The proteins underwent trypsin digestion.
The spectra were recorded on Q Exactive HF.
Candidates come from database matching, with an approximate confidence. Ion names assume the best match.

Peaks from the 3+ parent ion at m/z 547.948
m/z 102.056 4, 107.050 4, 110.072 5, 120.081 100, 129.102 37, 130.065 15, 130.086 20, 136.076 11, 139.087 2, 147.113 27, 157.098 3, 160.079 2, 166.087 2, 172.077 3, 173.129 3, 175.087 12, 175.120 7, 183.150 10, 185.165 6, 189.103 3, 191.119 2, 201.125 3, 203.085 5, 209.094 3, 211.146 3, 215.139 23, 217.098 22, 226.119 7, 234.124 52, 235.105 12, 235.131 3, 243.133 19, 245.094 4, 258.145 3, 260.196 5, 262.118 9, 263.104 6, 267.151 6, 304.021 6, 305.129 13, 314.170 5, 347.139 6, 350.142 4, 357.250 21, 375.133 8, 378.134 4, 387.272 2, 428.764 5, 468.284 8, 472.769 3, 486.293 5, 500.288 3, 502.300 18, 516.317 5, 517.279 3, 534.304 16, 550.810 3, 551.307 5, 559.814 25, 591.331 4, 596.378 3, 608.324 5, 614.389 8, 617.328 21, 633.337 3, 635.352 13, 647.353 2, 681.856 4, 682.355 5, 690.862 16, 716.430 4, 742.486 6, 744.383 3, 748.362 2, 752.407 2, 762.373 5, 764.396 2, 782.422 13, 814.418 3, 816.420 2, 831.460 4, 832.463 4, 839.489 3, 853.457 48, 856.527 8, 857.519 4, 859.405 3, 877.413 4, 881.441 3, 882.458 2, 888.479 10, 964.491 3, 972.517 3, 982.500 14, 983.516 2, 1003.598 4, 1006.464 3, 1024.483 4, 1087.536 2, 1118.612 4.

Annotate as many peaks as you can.
147.113 -> y1 +K, 260.196 -> y2 +I, 357.250 -> y3 +P, 486.293 -> y4 +E, 614.389 -> y5 +K, 742.486 -> y6 +K, 856.527 -> y7 +N, 428.764 -> y7^2+, 1003.598 -> y8 +F, 502.300 -> y8^2+, 1118.612 -> y9 +N[+0.9840], 559.814 -> y9^2+, 617.328 -> y10^2+ +D, 690.862 -> y11^2+ +F, 764.396 -> y12^2+ +F, 262.118 -> b2 +NF, 748.362 -> b12^2+, 129.102 -> y1-H2O, 130.086 -> y1-NH3, 468.284 -> y4-H2O, 596.378 -> y5-H2O, 550.810 -> y9-H2O^2+, 551.307 -> y9-NH3^2+, 608.324 -> y10-H2O^2+, 681.856 -> y11-H2O^2+, 682.355 -> y11-NH3^2+, 245.094 -> b2-NH3, 234.124 -> a2, 183.150 -> internal-PI-CO, 211.146 -> internal-PI, 258.145 -> internal-KE, 263.104 -> internal-FD, 102.056 -> E immonium, 120.081 -> F immonium

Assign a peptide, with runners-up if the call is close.
NFFDN[+0.9840]FNKKEPIK (confidence 0.99)

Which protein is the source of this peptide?
YceI-like domain protein (HCBAA847_2166, A0AAI8MQV1), residues 90 to 102.

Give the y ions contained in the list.
y1, y2, y3, y4, y5, y6, y7, y8, y9, y10, y11 and y12.

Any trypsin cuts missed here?
2: after K8 and K9.

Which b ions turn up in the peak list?
b2 and b12.